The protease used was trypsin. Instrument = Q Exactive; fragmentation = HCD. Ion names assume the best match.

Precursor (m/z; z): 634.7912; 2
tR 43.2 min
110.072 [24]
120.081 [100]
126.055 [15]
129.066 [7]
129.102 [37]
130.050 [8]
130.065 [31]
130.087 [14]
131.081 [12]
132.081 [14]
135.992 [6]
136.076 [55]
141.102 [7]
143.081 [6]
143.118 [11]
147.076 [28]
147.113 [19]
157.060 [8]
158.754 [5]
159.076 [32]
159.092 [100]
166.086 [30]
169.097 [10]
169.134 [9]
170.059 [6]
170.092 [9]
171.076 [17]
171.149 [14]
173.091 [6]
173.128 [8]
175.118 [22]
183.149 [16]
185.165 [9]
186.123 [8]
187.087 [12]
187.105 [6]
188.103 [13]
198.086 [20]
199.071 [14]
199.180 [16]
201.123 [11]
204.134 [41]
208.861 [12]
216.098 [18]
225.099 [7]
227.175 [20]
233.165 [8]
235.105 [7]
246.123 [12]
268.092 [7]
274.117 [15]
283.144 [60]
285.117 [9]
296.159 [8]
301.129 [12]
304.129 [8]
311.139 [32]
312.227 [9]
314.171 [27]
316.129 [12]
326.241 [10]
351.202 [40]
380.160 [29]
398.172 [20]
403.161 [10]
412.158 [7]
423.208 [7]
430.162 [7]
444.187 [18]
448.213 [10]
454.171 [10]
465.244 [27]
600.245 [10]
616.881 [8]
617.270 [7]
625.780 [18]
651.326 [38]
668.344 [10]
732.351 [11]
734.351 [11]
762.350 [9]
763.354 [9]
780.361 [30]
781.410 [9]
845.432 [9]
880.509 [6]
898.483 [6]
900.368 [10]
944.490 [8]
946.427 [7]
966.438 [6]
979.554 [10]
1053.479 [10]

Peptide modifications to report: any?
None.

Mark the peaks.
120.081	imm(F)
129.102	y1-H2O
130.087	y1-NH3
147.113	y1
159.092	imm(W)
186.123	y2-H2O
187.105	y2-NH3
188.103	a2
198.086	b2-H2O
199.071	b2-NH3
204.134	y2
216.098	b2
285.117	b3-H2O
351.202	y3
403.161	internal SWE
465.244	y4
600.245	b5-H2O
625.780	p-H2O(2+)
651.326	y5
762.350	y6-H2O
780.361	y6
900.368	b7-H2O
966.438	y7
1053.479	y8

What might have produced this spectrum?
QSSWEWNFGK
Chance of being right: 0.99

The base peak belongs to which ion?
For m/z 120.081, the assignment is imm(F): the immonium ion of phenylalanine.

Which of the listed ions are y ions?
y1, y2, y3, y4, y5, y6, y7 and y8.

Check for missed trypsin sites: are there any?
Zero missed sites.

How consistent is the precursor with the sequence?
Taking 634.7884 as the calculated m/z, the error equals +4.5 ppm.